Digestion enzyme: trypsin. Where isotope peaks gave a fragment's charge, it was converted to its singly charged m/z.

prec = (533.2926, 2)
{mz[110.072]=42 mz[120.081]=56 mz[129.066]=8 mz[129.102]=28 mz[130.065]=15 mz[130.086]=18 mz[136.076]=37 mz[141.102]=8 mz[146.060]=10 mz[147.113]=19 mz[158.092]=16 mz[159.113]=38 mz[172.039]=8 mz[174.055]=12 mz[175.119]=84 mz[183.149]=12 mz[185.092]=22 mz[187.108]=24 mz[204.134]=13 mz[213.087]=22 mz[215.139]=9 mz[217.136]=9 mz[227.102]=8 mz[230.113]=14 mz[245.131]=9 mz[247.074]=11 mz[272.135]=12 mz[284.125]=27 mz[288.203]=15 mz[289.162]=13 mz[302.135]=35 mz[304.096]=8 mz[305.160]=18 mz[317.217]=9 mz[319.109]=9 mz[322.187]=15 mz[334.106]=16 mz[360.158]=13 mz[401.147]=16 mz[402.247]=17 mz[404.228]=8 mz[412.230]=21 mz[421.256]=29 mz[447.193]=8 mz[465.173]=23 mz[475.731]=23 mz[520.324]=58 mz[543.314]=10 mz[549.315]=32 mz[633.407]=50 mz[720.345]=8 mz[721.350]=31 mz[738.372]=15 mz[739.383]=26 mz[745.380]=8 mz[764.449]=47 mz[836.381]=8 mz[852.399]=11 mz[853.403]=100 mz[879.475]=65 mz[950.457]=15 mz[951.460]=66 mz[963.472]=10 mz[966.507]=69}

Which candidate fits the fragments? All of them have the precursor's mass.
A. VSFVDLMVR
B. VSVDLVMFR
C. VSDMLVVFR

C

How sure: 99%
Assigned peaks:
y1: 175.119
y8: 966.507
y7: 879.475
y4: 520.324
imm. F: 120.081
y5: 633.407
y6: 764.449
a2: 159.113
b3: 302.135
y3: 421.256
b3-H2O: 284.125
b2: 187.108
y2-NH3: 305.160
internal-SDM: 334.106
y1-NH3: 158.092
y2: 322.187
internal-DML: 360.158
internal-DM: 247.074
internal-ML-CO: 217.136
internal-ML: 245.131
internal-SDML: 447.193
y3-NH3: 404.228